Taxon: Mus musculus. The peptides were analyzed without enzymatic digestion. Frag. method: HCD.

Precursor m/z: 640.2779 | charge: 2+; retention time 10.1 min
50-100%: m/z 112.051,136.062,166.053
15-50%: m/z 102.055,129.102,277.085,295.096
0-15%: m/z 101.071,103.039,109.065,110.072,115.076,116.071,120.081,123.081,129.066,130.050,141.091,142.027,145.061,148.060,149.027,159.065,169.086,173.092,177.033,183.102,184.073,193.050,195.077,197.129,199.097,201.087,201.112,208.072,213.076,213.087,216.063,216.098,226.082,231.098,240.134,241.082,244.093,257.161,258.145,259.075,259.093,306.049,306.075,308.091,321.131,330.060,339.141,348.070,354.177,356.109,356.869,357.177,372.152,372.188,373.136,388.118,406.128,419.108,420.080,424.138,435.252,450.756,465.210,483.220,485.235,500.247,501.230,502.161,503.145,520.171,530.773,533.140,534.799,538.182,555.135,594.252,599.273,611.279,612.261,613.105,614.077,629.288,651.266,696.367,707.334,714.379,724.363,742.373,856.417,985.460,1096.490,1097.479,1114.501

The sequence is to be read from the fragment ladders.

Neutral precursor mass: 1278.541 Da, from m/z 640.2779 at charge 2+.

y series | from C-terminus | start H2O + H+ (19.018):
y1 166.053: +147.035 = M(+15.99)
y2 295.096: +129.043 = E
y3 424.138: +129.042 = E
y4 538.182: +114.044 = N
y5 651.266: +113.084 = L/I
Remaining mass between the last y ion and MH+: 628.28 = a gap, left open

Reading the b ions from the N-terminus, with a proton (1.007) as the start:
b2 258.145: +257.138 = a gap that could be E + K, or R + T
b3 372.188: +114.043 = N
b4 501.230: +129.042 = E
b5 629.288: +128.058 = Q
b6 742.373: +113.085 = L/I
b7 856.417: +114.044 = N
b8 985.460: +129.043 = E
b9 1114.501: +129.041 = E
Spacing between the final b ion and MH+ minus water: 147.04 = M(+15.99)

From these steps alone: [gap 257.138]NEQLNEEM[+15.9949]. L stands for leucine or isoleucine, which have the same mass.

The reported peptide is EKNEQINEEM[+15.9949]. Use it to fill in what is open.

257.138: EK, 257.138 by calculation
Peptide mass: 1278.540 Da (calculated).

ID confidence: very strong
Ion assignments: Imm-Q at 101.071; a1 at 102.055; y1 at 166.053; y2-64 at 231.098; b2-18 at 240.134; b2 at 258.145; y2-18 at 277.085; y2 at 295.096; b3-18 at 354.177; internal INE at 357.177; internal NEQ at 372.152; b3 at 372.188; internal NEE at 373.136; y3-18 at 406.128; y3 at 424.138; b4-18 at 483.220; internal NEQI at 485.235; internal KNEQ at 500.247; b4 at 501.230; y4-18 at 520.171; y4 at 538.182; b5-18 at 611.279; b5-17 at 612.261; b5 at 629.288; y5 at 651.266; a6 at 714.379; b6-18 at 724.363; b6 at 742.373; b7 at 856.417; b8 at 985.460; b9-18 at 1096.490; b9-17 at 1097.479; b9 at 1114.501